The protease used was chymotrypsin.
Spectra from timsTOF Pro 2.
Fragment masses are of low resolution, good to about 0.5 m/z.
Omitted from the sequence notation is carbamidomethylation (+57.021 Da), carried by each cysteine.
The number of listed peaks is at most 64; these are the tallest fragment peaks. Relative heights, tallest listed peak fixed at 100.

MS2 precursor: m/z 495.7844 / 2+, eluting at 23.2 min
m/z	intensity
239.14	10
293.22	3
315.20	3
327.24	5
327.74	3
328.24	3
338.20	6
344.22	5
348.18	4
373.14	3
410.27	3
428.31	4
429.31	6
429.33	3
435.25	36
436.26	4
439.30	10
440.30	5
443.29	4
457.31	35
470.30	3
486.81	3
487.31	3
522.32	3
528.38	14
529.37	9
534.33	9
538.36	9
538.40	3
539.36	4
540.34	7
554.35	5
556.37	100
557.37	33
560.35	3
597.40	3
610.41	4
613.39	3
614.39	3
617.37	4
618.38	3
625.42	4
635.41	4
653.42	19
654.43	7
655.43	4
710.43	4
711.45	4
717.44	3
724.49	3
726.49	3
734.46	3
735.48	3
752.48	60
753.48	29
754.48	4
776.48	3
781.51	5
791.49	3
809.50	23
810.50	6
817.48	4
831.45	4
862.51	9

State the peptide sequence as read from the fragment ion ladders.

Since the precursor at m/z 495.7844 has charge 2+, its neutral mass is 989.554 Da.

y series | from C-terminus | start H2O + H+ (19.018):
y2 239.14: +220.12 = maybe G + Y; order not shown
y3 338.20: +99.06 = V
y4 435.25: +97.05 = P
y5 534.33: +99.08 = V
y ion 862.51: +328.18 = a stretch that the mass alone does not identify
Between the last y ion and the whole peptide (MH+): 128.05 = maybe K/Q, or A + G; order not shown

The b series goes from the N-terminus, and its starting value is a proton (1.007):
b ion 344.22: +343.21 = a stretch that the mass alone does not identify
b ion 457.31: +113.09 = L/I
b ion 556.37: +99.06 = V
b ion 653.42: +97.05 = P
b ion 752.48: +99.06 = V
b ion 809.50: +57.02 = G
Subtract the last b ion from the whole peptide (MH+, less water): 163.05 = Y

From b 344.22, y 862.51 and the neutral mass: 215.16 = maybe K/Q + S, or N + T; order not shown

So far the sequence reads {128.05}{215.16}LVPVGY, with masses in place of the unread parts. L stands for leucine or isoleucine, which have the same mass.

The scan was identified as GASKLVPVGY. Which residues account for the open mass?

128.05 = GA (calculated 128.059)
215.16 = SK (calculated 215.127)
Calculated mass 989.555 Da; observed 989.554 Da.

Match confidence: 99%
Fragment matches: y2 at 239.14 | y3 at 338.20 | y4 at 435.25 | y5 at 534.33 | y8 at 862.51 | b4 at 344.22 | b5 at 457.31 | b6 at 556.37 | b7 at 653.42 | b8 at 752.48 | b9 at 809.50 | b4-NH3 at 327.24 | b5-H2O at 439.30 | b6-H2O at 538.36 | b7-H2O at 635.41 | b8-H2O at 734.46 | b8-NH3 at 735.48 | b9-H2O at 791.49 | a5 at 429.31 | a6 at 528.38 | y4 iso1 at 436.26 | b6 iso1 at 557.37 | b7 iso1 at 654.43 | b8 iso1 at 753.48 | b9 iso1 at 810.50